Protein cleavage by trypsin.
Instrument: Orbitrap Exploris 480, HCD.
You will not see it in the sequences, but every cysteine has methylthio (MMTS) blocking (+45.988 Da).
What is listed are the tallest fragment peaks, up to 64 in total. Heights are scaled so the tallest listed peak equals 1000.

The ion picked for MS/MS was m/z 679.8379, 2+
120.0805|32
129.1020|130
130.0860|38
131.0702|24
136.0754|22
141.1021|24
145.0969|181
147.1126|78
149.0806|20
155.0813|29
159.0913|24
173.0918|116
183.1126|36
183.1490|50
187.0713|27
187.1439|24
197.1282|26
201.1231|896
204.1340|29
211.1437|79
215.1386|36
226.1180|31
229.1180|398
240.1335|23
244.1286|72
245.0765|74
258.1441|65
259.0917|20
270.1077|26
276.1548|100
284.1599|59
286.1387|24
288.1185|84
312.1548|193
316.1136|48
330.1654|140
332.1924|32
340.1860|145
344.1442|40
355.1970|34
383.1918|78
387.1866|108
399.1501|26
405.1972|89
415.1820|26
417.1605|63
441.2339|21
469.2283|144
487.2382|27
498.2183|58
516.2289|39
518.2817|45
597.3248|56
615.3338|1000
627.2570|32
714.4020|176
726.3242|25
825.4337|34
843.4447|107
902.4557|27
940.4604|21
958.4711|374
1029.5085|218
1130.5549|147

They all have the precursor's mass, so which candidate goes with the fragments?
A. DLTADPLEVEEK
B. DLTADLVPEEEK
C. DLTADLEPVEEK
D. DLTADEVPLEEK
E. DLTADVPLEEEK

Best fit: D

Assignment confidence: confident
Labelled peaks: 147.1126 [y1+], 276.1548 [y2+], 405.1972 [y3+], 518.2817 [y4+], 615.3338 [y5+], 714.4020 [y6+], 843.4447 [y7+], 958.4711 [y8+], 1029.5085 [y9+], 1130.5549 [y10+], 229.1180 [b2+], 330.1654 [b3+], 516.2289 [b5+], 129.1020 [y1-H2O+], 130.0860 [y1-NH3+], 258.1441 [y2-H2O+], 387.1866 [y3-H2O+], 597.3248 [y5-H2O+], 825.4337 [y7-H2O+], 940.4604 [y8-H2O+], 312.1548 [b3-H2O+], 383.1918 [b4-H2O+], 498.2183 [b5-H2O+], 627.2570 [b6-H2O+], 726.3242 [b7-H2O+], 201.1231 [a2+], 145.0969 [internal TA-CO], 155.0813 [internal TA-H2O], 173.0918 [internal TA], 183.1490 [internal PL-CO], 187.0713 [internal AD], 187.1439 [internal LT-CO], 197.1282 [internal VP], 211.1437 [internal PL], 215.1386 [internal LT], 245.0765 [internal DE], 259.0917 [internal EE], 270.1077 [internal TAD-H2O], 288.1185 [internal TAD], 316.1136 [internal ADE], 340.1860 [internal PLE], 344.1442 [internal DEV], 415.1820 [internal ADEV], 417.1605 [internal TADE], 469.2283 [internal PLEE]